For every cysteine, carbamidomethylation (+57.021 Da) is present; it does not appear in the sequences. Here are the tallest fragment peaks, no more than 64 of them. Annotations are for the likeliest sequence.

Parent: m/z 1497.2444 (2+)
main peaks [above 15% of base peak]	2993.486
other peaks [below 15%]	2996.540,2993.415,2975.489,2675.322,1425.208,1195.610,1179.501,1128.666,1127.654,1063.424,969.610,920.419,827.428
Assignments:
| m/z | ion |
|---|---|
| 920.419 | b9 |
| 969.610 | y9 |
| 1063.424 | b10-NH3 |
| 1127.654 | y11 |
| 1128.666 | y11 isotope |
| 1179.501 | b11 |
| 1195.610 | y22²⁺ |
| 2675.322 | y25 |
Top candidate: GFNIGDTNTCVTPVMMQGTPVEATLLVK
Chance of being right: 60%
Other contenders: -
Measured neutral mass: 2992.474 Da

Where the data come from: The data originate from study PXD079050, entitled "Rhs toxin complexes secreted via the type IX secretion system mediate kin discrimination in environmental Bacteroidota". In terms of species, the sample is from Chryseobacterium nematophagum. Recorded for this sample: material: culture supernatant (secreted proteins); time: overnight culture; extract: TCA precipitation. Proteins were cut into peptides with trypsin. Instrument | timsTOF HT.